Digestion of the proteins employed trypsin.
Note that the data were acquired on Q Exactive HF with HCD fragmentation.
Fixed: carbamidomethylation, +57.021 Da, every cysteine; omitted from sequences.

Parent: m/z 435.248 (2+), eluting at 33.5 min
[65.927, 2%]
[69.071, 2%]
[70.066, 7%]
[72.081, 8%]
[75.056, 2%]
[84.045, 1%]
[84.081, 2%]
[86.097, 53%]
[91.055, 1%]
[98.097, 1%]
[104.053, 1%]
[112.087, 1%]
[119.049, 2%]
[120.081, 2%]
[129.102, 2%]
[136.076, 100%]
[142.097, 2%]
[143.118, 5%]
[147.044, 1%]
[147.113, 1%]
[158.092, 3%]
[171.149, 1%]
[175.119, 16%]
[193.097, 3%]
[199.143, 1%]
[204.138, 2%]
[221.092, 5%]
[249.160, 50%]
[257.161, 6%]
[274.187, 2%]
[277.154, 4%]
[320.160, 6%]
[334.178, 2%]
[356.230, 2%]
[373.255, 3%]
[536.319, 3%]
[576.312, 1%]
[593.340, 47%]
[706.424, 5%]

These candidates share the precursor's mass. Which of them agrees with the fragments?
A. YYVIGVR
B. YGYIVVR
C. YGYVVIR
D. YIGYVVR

Chosen: D (YIGYVVR). Matching the b and y ions to the spectrum gives 3 for A, 5 for B, 3 for C and 8 for D.

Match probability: 99%
Peaks accounted for:
- 72.081: Imm-V
- 86.097: Imm-L/I
- 112.087: Imm-R-NH3
- 136.076: Imm-Y
- 158.092: y(1)-NH3
- 171.149: internal VV-CO
- 175.119: y(1)
- 193.097: internal GY-CO
- 199.143: internal VV
- 221.092: internal GY
- 249.160: a(2)
- 257.161: y(2)-NH3
- 274.187: y(2)
- 277.154: b(2)
- 320.160: internal GYV
- 334.178: b(3)
- 356.230: y(3)-NH3
- 373.255: y(3)
- 536.319: y(4)
- 576.312: y(5)-NH3
- 593.340: y(5)
- 706.424: y(6)